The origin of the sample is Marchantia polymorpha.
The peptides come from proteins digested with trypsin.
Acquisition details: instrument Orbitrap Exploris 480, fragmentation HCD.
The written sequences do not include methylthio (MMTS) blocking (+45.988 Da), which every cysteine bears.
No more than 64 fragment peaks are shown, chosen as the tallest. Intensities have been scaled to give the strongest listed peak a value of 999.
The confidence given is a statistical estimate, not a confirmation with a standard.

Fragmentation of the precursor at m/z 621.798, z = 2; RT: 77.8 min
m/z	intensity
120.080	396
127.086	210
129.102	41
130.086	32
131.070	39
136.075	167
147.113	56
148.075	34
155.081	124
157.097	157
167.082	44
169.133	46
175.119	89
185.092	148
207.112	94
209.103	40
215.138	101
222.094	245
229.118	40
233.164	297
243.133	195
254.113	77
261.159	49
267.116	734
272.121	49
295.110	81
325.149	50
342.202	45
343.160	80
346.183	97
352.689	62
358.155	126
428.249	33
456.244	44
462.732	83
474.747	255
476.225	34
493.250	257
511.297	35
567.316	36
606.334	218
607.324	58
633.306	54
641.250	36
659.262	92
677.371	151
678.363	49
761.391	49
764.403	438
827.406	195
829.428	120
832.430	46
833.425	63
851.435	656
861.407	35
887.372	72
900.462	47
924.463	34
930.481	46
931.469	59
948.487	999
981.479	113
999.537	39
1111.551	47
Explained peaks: 175.119 = y1+ +R | 346.183 = y3+ +GN | 493.250 = y4+ +F | 606.334 = y5+ +L | 677.371 = y6+ +A | 764.403 = y7+ +S | 851.435 = y8+ +S | 948.487 = y9+ +P | 474.747 = y9++ | 1111.551 = y10+ +Y | 295.110 = b2+ +MY | 476.225 = y4-NH3+ | 833.425 = y8-H2O+ | 930.481 = y9-H2O+ | 931.469 = y9-NH3+ | 267.116 = a2+ | 157.097 = int(PS-CO) | 167.082 = int(PS-H2O) | 185.092 = int(PS) | 233.164 = int(LF-CO) | 254.113 = int(PSS-H2O) | 261.159 = int(LF) | 272.121 = int(PSS) | 343.160 = int(PSSA) | 456.244 = int(PSSAL) | 120.080 = immonium F | 136.075 = immonium Y
Best candidate: MYPSSALFGNR
P(correct): 0.99
Mods: none
Formula: C55H83N15O16S
Monoisotopic mass: 1241.5863 Da
Cleavages seen: 9 of 10
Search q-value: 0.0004
Termini: one end was not made by the enzyme